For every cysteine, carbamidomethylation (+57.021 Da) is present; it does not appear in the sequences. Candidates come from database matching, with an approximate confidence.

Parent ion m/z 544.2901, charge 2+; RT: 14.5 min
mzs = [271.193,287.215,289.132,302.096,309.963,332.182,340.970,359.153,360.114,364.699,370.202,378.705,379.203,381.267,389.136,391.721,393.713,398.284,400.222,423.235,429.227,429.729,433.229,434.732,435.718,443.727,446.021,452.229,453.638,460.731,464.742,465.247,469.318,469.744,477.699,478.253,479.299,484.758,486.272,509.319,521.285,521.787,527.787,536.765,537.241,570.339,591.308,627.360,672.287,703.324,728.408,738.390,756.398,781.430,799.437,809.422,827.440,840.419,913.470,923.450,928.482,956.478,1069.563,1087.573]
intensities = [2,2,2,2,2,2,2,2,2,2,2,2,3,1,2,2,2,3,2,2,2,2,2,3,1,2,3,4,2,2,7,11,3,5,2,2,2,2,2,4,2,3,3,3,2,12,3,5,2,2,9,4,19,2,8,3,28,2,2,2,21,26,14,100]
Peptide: RIKGDGEAEL (prob. 99%)
Modifications: none
Chemical formula: C45H78N14O17
Mass error: -1.2 ppm
Explained intensity: 65%
Source protein: UDP-N-acetylglucosamine 1-carboxyvinyltransferase (murA, B8GZB1)
Organism: Caulobacter vibrioides
Measured neutral mass: 1086.566 Da
Marked peaks: y3 (332.182), b3 (398.284), b5 (570.339), b6 (627.360), b7 (756.398), b7^2 (378.705), b8 (827.440), b9 (956.478), y7-18 (672.287), y9-18 (913.470), b3-17 (381.267), b7-18 (738.390), b8-18 (809.422), b9-18^2 (469.744), a7 (728.408), a9 (928.482), parent (1087.573)

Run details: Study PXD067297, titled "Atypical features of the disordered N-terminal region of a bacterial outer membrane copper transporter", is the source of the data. The specimen is from Caulobacter vibrioides NA1000. Conditions of this sample: strain: NA1000; medium: PYE. Proteins were subjected to digestion with trypsin. Mass spectrometer: timsTOF Pro.